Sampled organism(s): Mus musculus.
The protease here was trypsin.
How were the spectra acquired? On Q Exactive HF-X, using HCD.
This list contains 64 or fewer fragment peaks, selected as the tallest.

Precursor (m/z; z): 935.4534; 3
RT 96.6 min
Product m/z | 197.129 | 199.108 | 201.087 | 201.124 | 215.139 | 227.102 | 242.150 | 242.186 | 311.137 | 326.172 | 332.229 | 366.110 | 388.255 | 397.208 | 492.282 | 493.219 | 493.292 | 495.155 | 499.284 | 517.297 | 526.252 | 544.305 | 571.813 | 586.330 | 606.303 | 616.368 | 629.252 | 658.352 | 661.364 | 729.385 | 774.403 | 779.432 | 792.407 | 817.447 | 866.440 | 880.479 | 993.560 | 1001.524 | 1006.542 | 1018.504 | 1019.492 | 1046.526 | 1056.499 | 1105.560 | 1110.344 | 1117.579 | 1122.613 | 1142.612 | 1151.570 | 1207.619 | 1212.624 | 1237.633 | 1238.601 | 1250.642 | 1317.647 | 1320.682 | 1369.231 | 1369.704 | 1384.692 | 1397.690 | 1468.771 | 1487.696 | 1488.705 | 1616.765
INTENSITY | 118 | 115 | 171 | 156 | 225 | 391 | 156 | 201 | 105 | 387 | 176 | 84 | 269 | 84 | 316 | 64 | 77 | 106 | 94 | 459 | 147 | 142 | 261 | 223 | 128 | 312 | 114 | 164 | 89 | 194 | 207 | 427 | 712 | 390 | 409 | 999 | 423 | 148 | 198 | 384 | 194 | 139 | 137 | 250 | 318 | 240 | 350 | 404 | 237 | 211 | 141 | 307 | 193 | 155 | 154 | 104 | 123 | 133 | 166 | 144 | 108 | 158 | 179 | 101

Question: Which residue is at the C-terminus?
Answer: K = lysine.

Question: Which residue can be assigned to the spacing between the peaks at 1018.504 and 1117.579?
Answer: Gap of 99.075 observed, consistent with residue mass 99.068 for valine (V).

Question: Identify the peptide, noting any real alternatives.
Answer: MKGNFTLPEVAECFDEITYVELQK (confidence 99%)

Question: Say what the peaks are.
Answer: 197.129 -> int. TL-H2O | 199.108 -> int. PE-CO | 201.087 -> int. AE | 215.139 -> int. TL | 227.102 -> int. PE | 242.150 -> int. LQ | 326.172 -> int. PEV | 366.110 -> int. CFD | 388.255 -> y3+ | 397.208 -> int. PEVA | 495.155 -> int. ECFD | 499.284 -> y4-H2O+ | 517.297 -> y4+ | 526.252 -> int. PEVAE | 616.368 -> y5+ | 774.403 -> b7-H2O+ | 779.432 -> y6+ | 792.407 -> b7+ | 880.479 -> y7+ | 993.560 -> y8+ | 1018.504 -> b9+ | 1105.560 -> y9-NH3+ | 1117.579 -> b10+ | 1122.613 -> y9+ | 1237.633 -> y10+ | 1317.647 -> b12+ | 1384.692 -> y11+ | 1487.696 -> y12+ | 1488.705 -> y12+ M+1 | 1616.765 -> y13+

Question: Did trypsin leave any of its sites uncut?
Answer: 1 left uncut: after K2.

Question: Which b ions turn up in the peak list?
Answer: b7, b9, b10 and b12.